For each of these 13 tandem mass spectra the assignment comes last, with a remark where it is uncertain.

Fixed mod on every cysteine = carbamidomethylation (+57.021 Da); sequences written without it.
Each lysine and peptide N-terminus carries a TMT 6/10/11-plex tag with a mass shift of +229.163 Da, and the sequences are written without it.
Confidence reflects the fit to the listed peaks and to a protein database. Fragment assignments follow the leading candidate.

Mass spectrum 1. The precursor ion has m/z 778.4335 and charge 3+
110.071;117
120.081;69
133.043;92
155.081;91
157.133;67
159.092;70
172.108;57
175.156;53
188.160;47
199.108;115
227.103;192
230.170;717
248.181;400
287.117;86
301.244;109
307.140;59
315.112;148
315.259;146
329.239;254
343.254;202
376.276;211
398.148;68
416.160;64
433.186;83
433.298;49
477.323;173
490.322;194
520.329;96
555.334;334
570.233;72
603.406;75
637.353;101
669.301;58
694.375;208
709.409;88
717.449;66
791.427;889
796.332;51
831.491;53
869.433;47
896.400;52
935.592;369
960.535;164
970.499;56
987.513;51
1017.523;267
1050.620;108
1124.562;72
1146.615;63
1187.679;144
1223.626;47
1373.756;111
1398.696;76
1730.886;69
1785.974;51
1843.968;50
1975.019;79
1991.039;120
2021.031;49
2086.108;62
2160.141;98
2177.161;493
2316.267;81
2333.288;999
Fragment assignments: none
Potential peptides: no peptide assigned

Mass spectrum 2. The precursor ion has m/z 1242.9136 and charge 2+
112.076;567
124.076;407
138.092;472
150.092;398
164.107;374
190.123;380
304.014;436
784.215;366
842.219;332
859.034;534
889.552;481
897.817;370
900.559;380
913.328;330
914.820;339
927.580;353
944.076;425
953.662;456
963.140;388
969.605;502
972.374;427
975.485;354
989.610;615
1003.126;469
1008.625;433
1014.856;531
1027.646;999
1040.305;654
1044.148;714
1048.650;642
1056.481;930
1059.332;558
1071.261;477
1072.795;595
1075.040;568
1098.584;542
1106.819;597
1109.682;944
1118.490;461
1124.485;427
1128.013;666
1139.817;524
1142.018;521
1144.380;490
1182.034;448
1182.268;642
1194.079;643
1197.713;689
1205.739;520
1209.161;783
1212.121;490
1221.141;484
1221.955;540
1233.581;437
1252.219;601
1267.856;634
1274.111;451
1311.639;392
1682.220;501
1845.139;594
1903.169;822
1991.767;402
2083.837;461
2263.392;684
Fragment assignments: none
Potential peptides: unknown

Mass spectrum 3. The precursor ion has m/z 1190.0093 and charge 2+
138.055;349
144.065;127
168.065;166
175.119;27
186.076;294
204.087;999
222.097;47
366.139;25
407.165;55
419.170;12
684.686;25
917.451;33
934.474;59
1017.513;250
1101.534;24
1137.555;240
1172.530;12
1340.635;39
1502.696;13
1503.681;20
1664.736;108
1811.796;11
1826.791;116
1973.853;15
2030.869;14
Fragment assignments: none
Potential peptides: no confident match

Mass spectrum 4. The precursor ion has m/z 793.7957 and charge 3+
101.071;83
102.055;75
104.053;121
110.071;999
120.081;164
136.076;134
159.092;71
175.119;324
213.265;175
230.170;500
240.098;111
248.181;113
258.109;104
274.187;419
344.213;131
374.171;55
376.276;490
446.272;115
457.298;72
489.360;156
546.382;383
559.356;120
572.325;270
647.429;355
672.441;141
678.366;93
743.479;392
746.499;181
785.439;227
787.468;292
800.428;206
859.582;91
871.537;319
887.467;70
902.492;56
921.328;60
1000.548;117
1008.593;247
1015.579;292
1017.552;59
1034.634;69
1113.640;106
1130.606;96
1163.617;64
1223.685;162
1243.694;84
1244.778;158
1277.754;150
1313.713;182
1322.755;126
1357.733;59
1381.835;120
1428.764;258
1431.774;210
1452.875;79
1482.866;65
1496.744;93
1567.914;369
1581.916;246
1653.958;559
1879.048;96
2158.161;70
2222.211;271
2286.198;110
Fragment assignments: none
Potential peptides: unidentified

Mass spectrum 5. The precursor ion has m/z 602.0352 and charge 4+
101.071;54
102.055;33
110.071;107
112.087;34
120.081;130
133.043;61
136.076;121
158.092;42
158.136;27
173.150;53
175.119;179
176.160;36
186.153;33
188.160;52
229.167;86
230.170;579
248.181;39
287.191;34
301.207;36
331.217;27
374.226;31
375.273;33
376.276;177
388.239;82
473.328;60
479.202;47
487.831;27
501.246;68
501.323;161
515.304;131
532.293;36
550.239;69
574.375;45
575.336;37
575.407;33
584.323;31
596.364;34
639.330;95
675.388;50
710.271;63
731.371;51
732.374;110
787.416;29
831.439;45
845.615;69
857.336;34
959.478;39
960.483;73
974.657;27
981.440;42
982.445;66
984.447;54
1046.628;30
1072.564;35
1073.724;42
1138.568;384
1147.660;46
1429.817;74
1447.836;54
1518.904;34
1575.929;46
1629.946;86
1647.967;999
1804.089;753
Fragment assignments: none
Potential peptides: no confident match

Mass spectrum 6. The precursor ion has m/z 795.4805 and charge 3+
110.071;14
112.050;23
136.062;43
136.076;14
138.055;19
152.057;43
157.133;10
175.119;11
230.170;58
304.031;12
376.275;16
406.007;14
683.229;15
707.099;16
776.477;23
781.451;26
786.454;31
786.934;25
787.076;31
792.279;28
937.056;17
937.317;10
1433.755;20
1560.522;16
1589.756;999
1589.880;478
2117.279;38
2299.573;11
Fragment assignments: none
Potential peptides: unidentified

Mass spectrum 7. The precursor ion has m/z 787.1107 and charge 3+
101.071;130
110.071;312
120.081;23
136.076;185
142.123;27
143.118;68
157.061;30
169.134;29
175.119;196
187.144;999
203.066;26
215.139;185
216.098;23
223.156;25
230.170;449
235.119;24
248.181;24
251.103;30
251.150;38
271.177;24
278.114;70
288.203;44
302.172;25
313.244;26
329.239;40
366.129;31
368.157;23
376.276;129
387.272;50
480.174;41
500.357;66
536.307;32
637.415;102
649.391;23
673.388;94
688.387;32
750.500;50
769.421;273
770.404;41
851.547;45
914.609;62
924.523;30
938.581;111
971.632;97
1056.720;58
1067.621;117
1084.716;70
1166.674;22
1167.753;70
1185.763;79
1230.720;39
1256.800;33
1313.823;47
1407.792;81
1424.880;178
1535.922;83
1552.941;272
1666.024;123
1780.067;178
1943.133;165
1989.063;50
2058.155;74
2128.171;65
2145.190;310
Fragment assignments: none
Potential peptides: not identified

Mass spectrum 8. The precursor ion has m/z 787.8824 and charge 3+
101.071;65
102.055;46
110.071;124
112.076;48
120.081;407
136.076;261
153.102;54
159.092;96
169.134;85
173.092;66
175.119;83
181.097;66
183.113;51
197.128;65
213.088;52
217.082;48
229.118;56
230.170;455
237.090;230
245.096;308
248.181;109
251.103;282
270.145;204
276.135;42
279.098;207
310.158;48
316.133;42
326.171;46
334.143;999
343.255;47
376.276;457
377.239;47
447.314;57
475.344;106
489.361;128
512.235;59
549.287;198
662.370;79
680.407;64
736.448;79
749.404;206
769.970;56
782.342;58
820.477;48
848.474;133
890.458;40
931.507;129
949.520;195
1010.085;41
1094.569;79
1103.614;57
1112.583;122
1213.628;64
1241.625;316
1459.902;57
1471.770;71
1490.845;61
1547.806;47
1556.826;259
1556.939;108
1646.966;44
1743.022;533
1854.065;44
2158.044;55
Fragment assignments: none
Potential peptides: no confident match

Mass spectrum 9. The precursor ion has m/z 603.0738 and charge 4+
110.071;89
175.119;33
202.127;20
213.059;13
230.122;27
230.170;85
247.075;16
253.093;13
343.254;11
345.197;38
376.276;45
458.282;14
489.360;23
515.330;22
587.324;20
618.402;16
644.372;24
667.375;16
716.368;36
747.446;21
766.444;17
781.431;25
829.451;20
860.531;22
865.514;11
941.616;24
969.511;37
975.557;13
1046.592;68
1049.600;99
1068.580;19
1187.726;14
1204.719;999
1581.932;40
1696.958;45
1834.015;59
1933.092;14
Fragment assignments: none
Potential peptides: unknown

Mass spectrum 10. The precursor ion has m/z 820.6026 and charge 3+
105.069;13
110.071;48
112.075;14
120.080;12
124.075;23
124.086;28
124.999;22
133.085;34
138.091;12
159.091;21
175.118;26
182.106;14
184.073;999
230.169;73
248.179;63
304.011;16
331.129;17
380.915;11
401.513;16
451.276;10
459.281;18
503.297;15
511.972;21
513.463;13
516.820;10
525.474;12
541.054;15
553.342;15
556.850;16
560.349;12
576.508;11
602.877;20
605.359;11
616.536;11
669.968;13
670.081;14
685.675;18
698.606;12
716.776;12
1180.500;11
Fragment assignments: none
Potential peptides: no confident match

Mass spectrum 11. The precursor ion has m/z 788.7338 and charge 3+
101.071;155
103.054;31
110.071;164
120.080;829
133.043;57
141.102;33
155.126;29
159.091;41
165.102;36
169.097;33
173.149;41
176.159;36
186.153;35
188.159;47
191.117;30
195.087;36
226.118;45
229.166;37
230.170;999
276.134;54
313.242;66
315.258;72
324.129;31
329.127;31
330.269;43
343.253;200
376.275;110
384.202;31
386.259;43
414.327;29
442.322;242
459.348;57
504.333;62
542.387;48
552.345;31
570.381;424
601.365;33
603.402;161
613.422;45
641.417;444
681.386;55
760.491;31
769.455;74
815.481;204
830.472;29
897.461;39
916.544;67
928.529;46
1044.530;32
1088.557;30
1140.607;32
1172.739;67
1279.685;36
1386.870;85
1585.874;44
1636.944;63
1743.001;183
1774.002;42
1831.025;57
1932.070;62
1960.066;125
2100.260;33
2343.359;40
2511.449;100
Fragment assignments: 101.07 (imm(Q)), 133.04 (imm(C(cam))), 230.17 (tag ion), 315.26 (a1), 343.25 (b1), 1088.56 (b7)
Potential peptides:
- IQCTLQDVGSALATPCSSAR - 35%

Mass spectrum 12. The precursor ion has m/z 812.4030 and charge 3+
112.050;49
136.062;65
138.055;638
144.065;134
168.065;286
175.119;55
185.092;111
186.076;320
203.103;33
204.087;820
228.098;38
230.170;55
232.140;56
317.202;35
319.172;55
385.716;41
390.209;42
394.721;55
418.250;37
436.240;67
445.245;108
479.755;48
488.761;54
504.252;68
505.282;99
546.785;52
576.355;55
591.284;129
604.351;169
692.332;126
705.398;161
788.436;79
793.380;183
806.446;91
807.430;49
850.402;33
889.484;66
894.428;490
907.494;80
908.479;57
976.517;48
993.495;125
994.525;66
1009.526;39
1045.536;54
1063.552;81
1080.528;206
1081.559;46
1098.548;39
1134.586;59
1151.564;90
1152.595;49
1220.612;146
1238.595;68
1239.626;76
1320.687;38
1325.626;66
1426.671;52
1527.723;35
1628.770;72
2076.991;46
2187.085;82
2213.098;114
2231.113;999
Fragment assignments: none
Potential peptides: unknown

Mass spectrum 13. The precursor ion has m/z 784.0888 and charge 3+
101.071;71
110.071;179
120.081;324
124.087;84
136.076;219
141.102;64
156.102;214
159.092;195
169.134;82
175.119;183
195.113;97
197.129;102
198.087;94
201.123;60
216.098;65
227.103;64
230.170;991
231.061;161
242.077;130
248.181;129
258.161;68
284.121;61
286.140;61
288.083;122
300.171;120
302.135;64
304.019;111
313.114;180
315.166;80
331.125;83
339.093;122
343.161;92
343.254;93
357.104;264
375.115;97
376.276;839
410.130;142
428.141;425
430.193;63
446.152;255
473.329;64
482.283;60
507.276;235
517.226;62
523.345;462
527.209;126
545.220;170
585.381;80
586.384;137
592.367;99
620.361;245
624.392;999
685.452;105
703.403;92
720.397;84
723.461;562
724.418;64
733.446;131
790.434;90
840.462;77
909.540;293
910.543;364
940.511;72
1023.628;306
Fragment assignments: none
Potential peptides: unknown

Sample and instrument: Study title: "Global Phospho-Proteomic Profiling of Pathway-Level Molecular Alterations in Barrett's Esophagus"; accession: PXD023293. The specimen is from Homo sapiens. Digestion was done with trypsin. Acquisition was done on Q Exactive HF-X. Fragment m/z values are singly charged equivalents where a charge could be assigned, and as recorded otherwise.